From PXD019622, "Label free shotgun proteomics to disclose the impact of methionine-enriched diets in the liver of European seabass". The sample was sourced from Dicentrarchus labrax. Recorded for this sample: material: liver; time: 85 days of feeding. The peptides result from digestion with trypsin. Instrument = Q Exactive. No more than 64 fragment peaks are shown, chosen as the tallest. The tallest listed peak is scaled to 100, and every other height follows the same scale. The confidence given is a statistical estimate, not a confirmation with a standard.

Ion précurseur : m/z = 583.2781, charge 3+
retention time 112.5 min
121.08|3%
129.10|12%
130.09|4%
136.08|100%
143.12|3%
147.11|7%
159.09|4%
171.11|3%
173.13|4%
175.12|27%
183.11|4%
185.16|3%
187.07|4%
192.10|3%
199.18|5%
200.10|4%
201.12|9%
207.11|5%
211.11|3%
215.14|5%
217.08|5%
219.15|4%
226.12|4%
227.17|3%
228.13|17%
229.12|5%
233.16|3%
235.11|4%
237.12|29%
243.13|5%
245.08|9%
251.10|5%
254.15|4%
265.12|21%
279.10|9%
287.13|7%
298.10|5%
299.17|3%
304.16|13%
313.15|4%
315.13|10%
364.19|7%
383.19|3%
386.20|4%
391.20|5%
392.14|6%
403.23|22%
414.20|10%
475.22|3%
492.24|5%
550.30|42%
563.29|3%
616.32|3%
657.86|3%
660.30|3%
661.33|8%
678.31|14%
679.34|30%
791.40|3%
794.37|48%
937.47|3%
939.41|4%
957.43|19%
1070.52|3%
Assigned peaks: {"y1 +R": 175.12, "y2 +E": 304.16, "y3 +V": 403.23, "y4 +F": 550.30, "y5 +E": 679.34, "y6 +D": 794.37, "y7 +Y": 957.43, "y8 +I": 1070.52, "b2 +TY": 265.12, "b3 +V": 364.19, "b4 +Q": 492.24, "b5 +A": 563.29, "b6 +D": 678.31, "b7 +I": 791.40, "y2-NH3": 287.13, "y3-NH3": 386.20, "y5-H2O": 661.33, "y7-H2O": 939.41, "b4-NH3": 475.22, "b6-H2O": 660.30, "a2": 237.12, "internal AD": 187.07, "internal QA": 200.10, "internal DI-CO": 201.12, "internal DE-CO": 217.08, "internal VQ": 228.13, "internal DI": 229.12, "internal DE": 245.08, "internal YD-CO": 251.10, "internal YD": 279.10, "internal VQA": 299.17, "internal QAD": 315.13, "internal YVQ": 391.20, "internal DEF": 392.14, "internal VQAD": 414.20, "immonium Y": 136.08}
Best candidate: TYVQADIYDEFVER, probability 99%
Intensity explained: 82%; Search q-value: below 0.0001; From protein: aldehyde dehydrogenase (NAD(+)) (LOC127367446, A0A8C4I7D7); Residues: 362-375; Organism: Dicentrarchus labrax; Measured neutral mass: 1746.812 Da